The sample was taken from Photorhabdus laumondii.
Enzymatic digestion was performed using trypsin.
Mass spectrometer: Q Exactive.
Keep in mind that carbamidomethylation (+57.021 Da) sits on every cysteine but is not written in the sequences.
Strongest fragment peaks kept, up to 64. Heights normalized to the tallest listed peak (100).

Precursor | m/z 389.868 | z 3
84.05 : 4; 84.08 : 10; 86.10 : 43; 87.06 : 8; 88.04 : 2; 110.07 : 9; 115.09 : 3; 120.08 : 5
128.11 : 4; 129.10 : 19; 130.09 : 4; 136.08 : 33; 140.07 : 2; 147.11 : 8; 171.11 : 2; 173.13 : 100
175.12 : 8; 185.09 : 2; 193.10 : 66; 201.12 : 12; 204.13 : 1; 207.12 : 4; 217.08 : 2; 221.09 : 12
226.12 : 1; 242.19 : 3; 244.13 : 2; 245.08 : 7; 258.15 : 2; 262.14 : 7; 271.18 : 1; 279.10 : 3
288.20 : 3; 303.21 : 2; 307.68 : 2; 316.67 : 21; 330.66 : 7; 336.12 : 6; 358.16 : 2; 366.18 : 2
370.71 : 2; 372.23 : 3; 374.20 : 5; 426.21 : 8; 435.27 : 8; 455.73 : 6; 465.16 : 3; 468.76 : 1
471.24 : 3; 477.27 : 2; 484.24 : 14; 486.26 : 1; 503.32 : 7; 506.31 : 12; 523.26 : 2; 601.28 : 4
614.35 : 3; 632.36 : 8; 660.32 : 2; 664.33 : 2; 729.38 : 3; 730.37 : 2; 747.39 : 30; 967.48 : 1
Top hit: SLGYDEIKDK - 99%
Monoisotopic mass: 1166.5819 Da | Bonds covered: 7 of 9 | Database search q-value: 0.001 | Protein's organism: Photorhabdus laumondii | Observed mass: 1166.582 Da | Termini: one end was not made by the enzyme
Fragment ions:
- 147.11: y1
- 262.14: y2
- 503.32: y4
- 632.36: y5
- 747.39: y6
- 374.20: y6++
- 455.73: y7++
- 967.48: y8
- 484.24: y8++
- 201.12: b2
- 258.15: b3
- 129.10: y1-H2O
- 130.09: y1-NH3
- 244.13: y2-H2O
- 372.23: y3-H2O
- 614.35: y5-H2O
- 307.68: y5-H2O++
- 729.38: y6-H2O
- 730.37: y6-NH3
- 173.13: a2
- 171.11: internal-LG
- 193.10: internal-GY-CO
- 217.08: internal-DE-CO
- 221.09: internal-GY
- 242.19: internal-IK
- 245.08: internal-DE
- 279.10: internal-YD
- 336.12: internal-GYD
- 358.16: internal-DEI
- 465.16: internal-GYDE
- 486.26: internal-DEIK
- 84.05: Imm-E-H2O
- 84.08: Imm-K-NH3
- 86.10: Imm-L/I
- 88.04: Imm-D
- 136.08: Imm-Y